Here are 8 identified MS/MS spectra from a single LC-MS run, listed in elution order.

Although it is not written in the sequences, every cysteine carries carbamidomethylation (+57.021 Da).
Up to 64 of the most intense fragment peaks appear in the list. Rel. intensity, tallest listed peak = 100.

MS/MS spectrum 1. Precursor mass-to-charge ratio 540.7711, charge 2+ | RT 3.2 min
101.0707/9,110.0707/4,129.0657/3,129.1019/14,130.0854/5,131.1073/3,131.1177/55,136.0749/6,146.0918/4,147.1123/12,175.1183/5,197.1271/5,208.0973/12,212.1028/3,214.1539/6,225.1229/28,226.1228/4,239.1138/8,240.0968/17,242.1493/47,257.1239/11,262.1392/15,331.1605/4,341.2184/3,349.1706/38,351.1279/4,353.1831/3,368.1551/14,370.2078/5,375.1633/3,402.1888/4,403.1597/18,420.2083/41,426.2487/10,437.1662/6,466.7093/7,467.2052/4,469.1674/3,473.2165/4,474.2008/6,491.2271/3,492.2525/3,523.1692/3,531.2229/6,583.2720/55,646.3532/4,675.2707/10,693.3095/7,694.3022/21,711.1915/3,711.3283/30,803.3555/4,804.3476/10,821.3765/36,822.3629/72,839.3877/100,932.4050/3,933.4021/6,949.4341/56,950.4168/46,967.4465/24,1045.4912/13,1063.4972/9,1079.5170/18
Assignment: LQQQYASDK (confidence 99%)
Mass error: +2.7 ppm | Share of listed intensity explained: 70% | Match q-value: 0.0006
Identified fragments:
101.0707/9 = imm. Q,110.0707/4 = ?,129.0657/3 = ?,129.1019/14 = y1-18,130.0854/5 = y1-17,131.1073/3 = ?,131.1177/55 = ?,136.0749/6 = imm. Y,146.0918/4 = ?,147.1123/12 = y1,175.1183/5 = ?,197.1271/5 = ?,208.0973/12 = ?,212.1028/3 = ?,214.1539/6 = a2,225.1229/28 = b2-17,226.1228/4 = ?,239.1138/8 = ?,240.0968/17 = ?,242.1493/47 = b2,257.1239/11 = internal QQ,262.1392/15 = y2,331.1605/4 = y3-18,341.2184/3 = ?,349.1706/38 = y3,351.1279/4 = ?,353.1831/3 = b3-17,368.1551/14 = ?,370.2078/5 = b3,375.1633/3 = ?,402.1888/4 = ?,403.1597/18 = ?,420.2083/41 = y4,426.2487/10 = ?,437.1662/6 = internal YASD,466.7093/7 = ?,467.2052/4 = ?,469.1674/3 = ?,473.2165/4 = ?,474.2008/6 = ?,491.2271/3 = internal QQYA,492.2525/3 = ?,523.1692/3 = ?,531.2229/6 = ?,583.2720/55 = y5,646.3532/4 = ?,675.2707/10 = ?,693.3095/7 = ?,694.3022/21 = y6-17,711.1915/3 = ?,711.3283/30 = y6,803.3555/4 = ?,804.3476/10 = ?,821.3765/36 = y7-18,822.3629/72 = y7-17,839.3877/100 = y7,932.4050/3 = ?,933.4021/6 = ?,949.4341/56 = y8-18,950.4168/46 = y8-17,967.4465/24 = y8,1045.4912/13 = ?,1063.4972/9 = ?,1079.5170/18 = ?

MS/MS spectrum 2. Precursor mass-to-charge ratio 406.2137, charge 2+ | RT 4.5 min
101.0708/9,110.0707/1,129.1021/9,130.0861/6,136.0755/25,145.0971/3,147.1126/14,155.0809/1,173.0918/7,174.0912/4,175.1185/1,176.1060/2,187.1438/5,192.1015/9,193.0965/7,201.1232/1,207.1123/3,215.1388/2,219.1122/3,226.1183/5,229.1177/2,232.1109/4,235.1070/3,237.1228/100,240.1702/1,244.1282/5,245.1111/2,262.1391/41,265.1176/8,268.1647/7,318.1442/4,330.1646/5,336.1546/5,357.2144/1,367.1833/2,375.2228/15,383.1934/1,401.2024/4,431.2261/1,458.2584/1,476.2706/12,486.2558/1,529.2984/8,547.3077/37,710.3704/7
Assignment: TYATIDK (confidence 99%)
Mass error: +0.6 ppm | Share of listed intensity explained: 85% | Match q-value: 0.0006
Identified fragments:
101.0708/9 = ?,110.0707/1 = ?,129.1021/9 = y1-18,130.0861/6 = y1-17,136.0755/25 = imm. Y,145.0971/3 = internal AT-28,147.1126/14 = y1,155.0809/1 = internal AT-18,173.0918/7 = internal AT,174.0912/4 = ?,175.1185/1 = ?,176.1060/2 = ?,187.1438/5 = internal TI-28,192.1015/9 = ?,193.0965/7 = ?,201.1232/1 = internal ID-28,207.1123/3 = internal YA-28,215.1388/2 = internal TI,219.1122/3 = ?,226.1183/5 = ?,229.1177/2 = internal ID,232.1109/4 = ?,235.1070/3 = internal YA,237.1228/100 = a2,240.1702/1 = ?,244.1282/5 = y2-18,245.1111/2 = y2-17,262.1391/41 = y2,265.1176/8 = b2,268.1647/7 = ?,318.1442/4 = b3-18,330.1646/5 = internal TID,336.1546/5 = b3,357.2144/1 = y3-18,367.1833/2 = ?,375.2228/15 = y3,383.1934/1 = ?,401.2024/4 = internal ATID,431.2261/1 = ?,458.2584/1 = y4-18,476.2706/12 = y4,486.2558/1 = ?,529.2984/8 = y5-18,547.3077/37 = y5,710.3704/7 = y6

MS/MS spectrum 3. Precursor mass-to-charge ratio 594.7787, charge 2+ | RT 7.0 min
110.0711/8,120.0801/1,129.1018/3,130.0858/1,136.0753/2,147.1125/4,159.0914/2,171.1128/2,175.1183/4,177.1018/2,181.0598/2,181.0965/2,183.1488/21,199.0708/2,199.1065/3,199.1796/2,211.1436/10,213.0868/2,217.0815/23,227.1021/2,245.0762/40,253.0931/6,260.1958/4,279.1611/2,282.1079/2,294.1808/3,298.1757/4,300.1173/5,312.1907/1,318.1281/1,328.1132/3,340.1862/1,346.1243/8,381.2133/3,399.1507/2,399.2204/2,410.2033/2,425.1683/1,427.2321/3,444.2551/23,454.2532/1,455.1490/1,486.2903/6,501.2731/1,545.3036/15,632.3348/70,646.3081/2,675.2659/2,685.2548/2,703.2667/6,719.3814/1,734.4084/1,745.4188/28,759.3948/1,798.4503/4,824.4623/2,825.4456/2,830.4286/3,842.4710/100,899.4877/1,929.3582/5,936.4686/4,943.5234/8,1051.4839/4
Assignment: HDSDTFPELK (confidence 90%)
Mass error: -2.5 ppm | Share of listed intensity explained: 12% | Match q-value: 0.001
Identified fragments:
110.0711/8 = imm. H,120.0801/1 = imm. F,129.1018/3 = y1-18,130.0858/1 = y1-17,136.0753/2 = ?,147.1125/4 = y1,159.0914/2 = ?,171.1128/2 = ?,175.1183/4 = ?,177.1018/2 = ?,181.0598/2 = ?,181.0965/2 = ?,183.1488/21 = ?,199.0708/2 = ?,199.1065/3 = ?,199.1796/2 = ?,211.1436/10 = ?,213.0868/2 = ?,217.0815/23 = ?,227.1021/2 = ?,245.0762/40 = ?,253.0931/6 = b2,260.1958/4 = y2,279.1611/2 = ?,282.1079/2 = ?,294.1808/3 = ?,298.1757/4 = ?,300.1173/5 = ?,312.1907/1 = ?,318.1281/1 = ?,328.1132/3 = ?,340.1862/1 = ?,346.1243/8 = ?,381.2133/3 = ?,399.1507/2 = ?,399.2204/2 = ?,410.2033/2 = ?,425.1683/1 = ?,427.2321/3 = ?,444.2551/23 = ?,454.2532/1 = ?,455.1490/1 = b4,486.2903/6 = y4,501.2731/1 = ?,545.3036/15 = ?,632.3348/70 = ?,646.3081/2 = ?,675.2659/2 = ?,685.2548/2 = b6-18,703.2667/6 = b6,719.3814/1 = ?,734.4084/1 = y6,745.4188/28 = ?,759.3948/1 = ?,798.4503/4 = ?,824.4623/2 = ?,825.4456/2 = ?,830.4286/3 = ?,842.4710/100 = ?,899.4877/1 = ?,929.3582/5 = b8,936.4686/4 = y8,943.5234/8 = ?,1051.4839/4 = y9

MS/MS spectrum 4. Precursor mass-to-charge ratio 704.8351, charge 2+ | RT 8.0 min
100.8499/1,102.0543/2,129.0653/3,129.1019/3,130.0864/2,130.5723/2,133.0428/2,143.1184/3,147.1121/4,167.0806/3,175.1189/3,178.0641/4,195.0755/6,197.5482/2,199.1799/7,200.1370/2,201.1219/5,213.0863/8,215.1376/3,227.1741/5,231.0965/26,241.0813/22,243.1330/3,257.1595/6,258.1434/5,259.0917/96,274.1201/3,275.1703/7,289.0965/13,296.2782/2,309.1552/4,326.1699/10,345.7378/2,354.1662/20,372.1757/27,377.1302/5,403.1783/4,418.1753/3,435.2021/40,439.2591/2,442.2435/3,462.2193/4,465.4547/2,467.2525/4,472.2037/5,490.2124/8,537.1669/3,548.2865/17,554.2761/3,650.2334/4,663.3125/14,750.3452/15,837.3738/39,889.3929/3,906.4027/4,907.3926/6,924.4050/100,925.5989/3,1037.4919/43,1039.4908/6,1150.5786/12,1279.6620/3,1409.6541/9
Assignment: EEILSSSDICQK (confidence 99%)
Mass error: +0.3 ppm | Share of listed intensity explained: 84% | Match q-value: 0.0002
Identified fragments:
100.8499/1 = ?,102.0543/2 = a1,129.0653/3 = ?,129.1019/3 = y1-18,130.0864/2 = y1-17,130.5723/2 = ?,133.0428/2 = imm. C(cam),143.1184/3 = ?,147.1121/4 = y1,167.0806/3 = ?,175.1189/3 = ?,178.0641/4 = ?,195.0755/6 = ?,197.5482/2 = ?,199.1799/7 = internal IL-28,200.1370/2 = ?,201.1219/5 = internal LS,213.0863/8 = ?,215.1376/3 = internal EI-28,227.1741/5 = internal IL,231.0965/26 = a2,241.0813/22 = b2-18,243.1330/3 = internal EI,257.1595/6 = y2-18,258.1434/5 = y2-17,259.0917/96 = b2,274.1201/3 = internal IC,275.1703/7 = y2,289.0965/13 = internal CQ,296.2782/2 = ?,309.1552/4 = ?,326.1699/10 = ?,345.7378/2 = ?,354.1662/20 = b3-18,372.1757/27 = b3,377.1302/5 = internal SSSD,403.1783/4 = internal SSDI,418.1753/3 = y3-17,435.2021/40 = y3,439.2591/2 = ?,442.2435/3 = ?,462.2193/4 = ?,465.4547/2 = ?,467.2525/4 = b4-18,472.2037/5 = ?,490.2124/8 = ?,537.1669/3 = ?,548.2865/17 = y4,554.2761/3 = b5-18,650.2334/4 = ?,663.3125/14 = y5,750.3452/15 = y6,837.3738/39 = y7,889.3929/3 = ?,906.4027/4 = y8-18,907.3926/6 = y8-17,924.4050/100 = y8,925.5989/3 = ?,1037.4919/43 = y9,1039.4908/6 = ?,1150.5786/12 = y10,1279.6620/3 = ?,1409.6541/9 = ?

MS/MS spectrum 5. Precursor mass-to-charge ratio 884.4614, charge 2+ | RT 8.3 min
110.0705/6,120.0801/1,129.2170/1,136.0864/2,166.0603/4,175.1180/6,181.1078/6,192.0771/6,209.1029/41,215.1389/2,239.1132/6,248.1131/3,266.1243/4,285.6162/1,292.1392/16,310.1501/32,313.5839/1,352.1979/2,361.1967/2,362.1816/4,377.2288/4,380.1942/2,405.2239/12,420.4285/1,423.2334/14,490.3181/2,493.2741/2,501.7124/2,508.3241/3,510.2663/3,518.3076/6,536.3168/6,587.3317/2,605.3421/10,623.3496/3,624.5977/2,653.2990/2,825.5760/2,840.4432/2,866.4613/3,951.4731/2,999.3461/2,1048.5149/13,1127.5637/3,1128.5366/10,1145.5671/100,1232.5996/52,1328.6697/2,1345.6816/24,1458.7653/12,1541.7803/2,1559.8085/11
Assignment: AHTLLSPPSANNATFAR (confidence 99%)
Mass error: +1.1 ppm | Share of listed intensity explained: 86% | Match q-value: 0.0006
Identified fragments:
110.0705/6 = imm. H,120.0801/1 = imm. F,129.2170/1 = ?,136.0864/2 = ?,166.0603/4 = ?,175.1180/6 = y1,181.1078/6 = a2,192.0771/6 = ?,209.1029/41 = b2,215.1389/2 = internal TL,239.1132/6 = internal HT,248.1131/3 = ?,266.1243/4 = ?,285.6162/1 = ?,292.1392/16 = b3-18,310.1501/32 = b3,313.5839/1 = ?,352.1979/2 = internal HTL,361.1967/2 = ?,362.1816/4 = ?,377.2288/4 = ?,380.1942/2 = ?,405.2239/12 = b4-18,420.4285/1 = ?,423.2334/14 = b4,490.3181/2 = ?,493.2741/2 = ?,501.7124/2 = ?,508.3241/3 = a5,510.2663/3 = ?,518.3076/6 = b5-18,536.3168/6 = b5,587.3317/2 = ?,605.3421/10 = b6-18,623.3496/3 = b6,624.5977/2 = ?,653.2990/2 = ?,825.5760/2 = ?,840.4432/2 = ?,866.4613/3 = ?,951.4731/2 = ?,999.3461/2 = ?,1048.5149/13 = y10,1127.5637/3 = y11-18,1128.5366/10 = y11-17,1145.5671/100 = y11,1232.5996/52 = y12,1328.6697/2 = ?,1345.6816/24 = y13,1458.7653/12 = y14,1541.7803/2 = ?,1559.8085/11 = y15

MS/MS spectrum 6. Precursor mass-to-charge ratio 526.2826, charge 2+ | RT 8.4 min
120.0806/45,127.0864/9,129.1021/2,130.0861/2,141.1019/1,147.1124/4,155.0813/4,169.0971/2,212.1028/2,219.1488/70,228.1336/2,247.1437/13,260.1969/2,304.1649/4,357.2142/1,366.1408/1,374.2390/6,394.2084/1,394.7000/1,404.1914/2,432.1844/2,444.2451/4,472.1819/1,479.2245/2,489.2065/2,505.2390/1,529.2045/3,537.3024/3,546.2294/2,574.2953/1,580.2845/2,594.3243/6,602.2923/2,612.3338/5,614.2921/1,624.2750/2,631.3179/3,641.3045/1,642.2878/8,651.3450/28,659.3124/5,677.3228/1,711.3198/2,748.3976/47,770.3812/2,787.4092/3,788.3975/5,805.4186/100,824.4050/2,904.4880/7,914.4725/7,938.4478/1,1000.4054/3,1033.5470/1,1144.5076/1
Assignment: FVGPGGYNLK (confidence 99%)
Mass error: +0.8 ppm | Share of listed intensity explained: 83% | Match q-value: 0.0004
Identified fragments:
120.0806/45 = imm. F,127.0864/9 = internal GP-28,129.1021/2 = y1-18,130.0861/2 = y1-17,141.1019/1 = ?,147.1124/4 = y1,155.0813/4 = internal GP,169.0971/2 = ?,212.1028/2 = internal GPG,219.1488/70 = a2,228.1336/2 = internal NL,247.1437/13 = b2,260.1969/2 = y2,304.1649/4 = b3,357.2142/1 = y3-17,366.1408/1 = ?,374.2390/6 = y3,394.2084/1 = ?,394.7000/1 = y8-17^2,404.1914/2 = ?,432.1844/2 = ?,444.2451/4 = ?,472.1819/1 = ?,479.2245/2 = ?,489.2065/2 = internal PGGYN,505.2390/1 = ?,529.2045/3 = ?,537.3024/3 = y4,546.2294/2 = ?,574.2953/1 = ?,580.2845/2 = ?,594.3243/6 = y5,602.2923/2 = internal PGGYNL,612.3338/5 = ?,614.2921/1 = ?,624.2750/2 = ?,631.3179/3 = ?,641.3045/1 = ?,642.2878/8 = ?,651.3450/28 = y6,659.3124/5 = ?,677.3228/1 = ?,711.3198/2 = ?,748.3976/47 = y7,770.3812/2 = ?,787.4092/3 = ?,788.3975/5 = y8-17,805.4186/100 = y8,824.4050/2 = ?,904.4880/7 = y9,914.4725/7 = ?,938.4478/1 = ?,1000.4054/3 = ?,1033.5470/1 = ?,1144.5076/1 = ?

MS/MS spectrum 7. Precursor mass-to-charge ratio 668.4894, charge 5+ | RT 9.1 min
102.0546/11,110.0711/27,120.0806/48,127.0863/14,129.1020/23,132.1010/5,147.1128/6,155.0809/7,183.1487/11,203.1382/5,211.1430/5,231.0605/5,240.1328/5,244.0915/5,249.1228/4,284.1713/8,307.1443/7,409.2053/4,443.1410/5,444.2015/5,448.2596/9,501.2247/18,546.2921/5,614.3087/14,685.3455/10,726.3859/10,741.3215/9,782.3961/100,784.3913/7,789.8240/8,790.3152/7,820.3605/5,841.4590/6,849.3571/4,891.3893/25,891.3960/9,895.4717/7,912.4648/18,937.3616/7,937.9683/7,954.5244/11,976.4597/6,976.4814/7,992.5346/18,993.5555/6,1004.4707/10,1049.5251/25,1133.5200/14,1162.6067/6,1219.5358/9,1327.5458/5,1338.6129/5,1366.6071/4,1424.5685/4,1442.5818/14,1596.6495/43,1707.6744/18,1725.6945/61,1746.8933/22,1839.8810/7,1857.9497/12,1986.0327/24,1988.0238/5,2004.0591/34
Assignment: GPPQQHGHHNEFDDEFEDDDPLPAIGHCK (confidence 99%)
Mass error: -0.4 ppm | Share of listed intensity explained: 60% | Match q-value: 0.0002
Identified fragments:
102.0546/11 = imm. E,110.0711/27 = imm. H,120.0806/48 = imm. F,127.0863/14 = a2,129.1020/23 = y1-18,132.1010/5 = ?,147.1128/6 = y1,155.0809/7 = b2,183.1487/11 = internal PL-28,203.1382/5 = ?,211.1430/5 = internal PL,231.0605/5 = internal DD,240.1328/5 = ?,244.0915/5 = internal NE,249.1228/4 = ?,284.1713/8 = ?,307.1443/7 = y2,409.2053/4 = ?,443.1410/5 = internal DDDP,444.2015/5 = y3,448.2596/9 = ?,501.2247/18 = y4,546.2921/5 = ?,614.3087/14 = y5,685.3455/10 = y6,726.3859/10 = ?,741.3215/9 = b13^2,782.3961/100 = y7,784.3913/7 = ?,789.8240/8 = b14-18^2,790.3152/7 = b14-17^2,820.3605/5 = ?,841.4590/6 = ?,849.3571/4 = ?,891.3893/25 = ?,891.3960/9 = ?,895.4717/7 = y8,912.4648/18 = ?,937.3616/7 = ?,937.9683/7 = ?,954.5244/11 = ?,976.4597/6 = b9,976.4814/7 = ?,992.5346/18 = y9,993.5555/6 = ?,1004.4707/10 = ?,1049.5251/25 = ?,1133.5200/14 = ?,1162.6067/6 = ?,1219.5358/9 = b11,1327.5458/5 = b23^2,1338.6129/5 = a12,1366.6071/4 = b12,1424.5685/4 = ?,1442.5818/14 = ?,1596.6495/43 = b14,1707.6744/18 = b15-18,1725.6945/61 = b15,1746.8933/22 = ?,1839.8810/7 = ?,1857.9497/12 = ?,1986.0327/24 = ?,1988.0238/5 = ?,2004.0591/34 = ?

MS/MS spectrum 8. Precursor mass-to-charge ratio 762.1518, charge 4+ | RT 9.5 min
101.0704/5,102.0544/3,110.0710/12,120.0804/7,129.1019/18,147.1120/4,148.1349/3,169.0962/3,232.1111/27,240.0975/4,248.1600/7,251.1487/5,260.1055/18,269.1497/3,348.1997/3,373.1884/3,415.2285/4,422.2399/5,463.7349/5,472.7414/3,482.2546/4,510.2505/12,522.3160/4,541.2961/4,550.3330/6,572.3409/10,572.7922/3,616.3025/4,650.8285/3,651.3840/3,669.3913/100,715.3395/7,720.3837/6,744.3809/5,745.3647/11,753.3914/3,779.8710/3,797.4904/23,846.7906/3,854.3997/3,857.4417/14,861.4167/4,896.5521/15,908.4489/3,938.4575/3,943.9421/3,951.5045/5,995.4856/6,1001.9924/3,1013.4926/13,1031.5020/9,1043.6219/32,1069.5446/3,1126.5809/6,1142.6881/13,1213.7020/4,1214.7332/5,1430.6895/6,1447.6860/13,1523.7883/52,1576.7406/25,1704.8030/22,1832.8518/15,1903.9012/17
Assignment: CVIHPLHSSLSSEEQQAVFVKPPAGVTK (confidence 99%)
Mass error: +0.9 ppm | Share of listed intensity explained: 79% | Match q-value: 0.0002
Identified fragments:
101.0704/5 = imm. Q,102.0544/3 = imm. E,110.0710/12 = imm. H,120.0804/7 = imm. F,129.1019/18 = y1-18,147.1120/4 = y1,148.1349/3 = ?,169.0962/3 = internal PA,232.1111/27 = a2,240.0975/4 = ?,248.1600/7 = y2,251.1487/5 = internal IH,260.1055/18 = b2,269.1497/3 = ?,348.1997/3 = internal IHP,373.1884/3 = b3,415.2285/4 = ?,422.2399/5 = internal PPAGV,463.7349/5 = b8-18^2,472.7414/3 = b8^2,482.2546/4 = a4,510.2505/12 = b4,522.3160/4 = y10^2,541.2961/4 = ?,550.3330/6 = ?,572.3409/10 = y6,572.7922/3 = b10^2,616.3025/4 = ?,650.8285/3 = b12-18^2,651.3840/3 = y7-18,669.3913/100 = y7,715.3395/7 = b13-18^2,720.3837/6 = b6,744.3809/5 = ?,745.3647/11 = ?,753.3914/3 = ?,779.8710/3 = b14-18^2,797.4904/23 = y8,846.7906/3 = ?,854.3997/3 = ?,857.4417/14 = b7,861.4167/4 = ?,896.5521/15 = y9,908.4489/3 = ?,938.4575/3 = ?,943.9421/3 = b17-17^2,951.5045/5 = y18^2,995.4856/6 = ?,1001.9924/3 = b18^2,1013.4926/13 = b9-18,1031.5020/9 = b9,1043.6219/32 = y10,1069.5446/3 = ?,1126.5809/6 = b10-18,1142.6881/13 = y11,1213.7020/4 = ?,1214.7332/5 = ?,1430.6895/6 = ?,1447.6860/13 = b13,1523.7883/52 = ?,1576.7406/25 = b14,1704.8030/22 = b15,1832.8518/15 = b16,1903.9012/17 = b17

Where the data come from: The data also served to build spectral libraries for DIA and PRM assays of SARS-CoV-2 proteins. The peptides result from digestion with trypsin. Instrument: Orbitrap Fusion Lumos.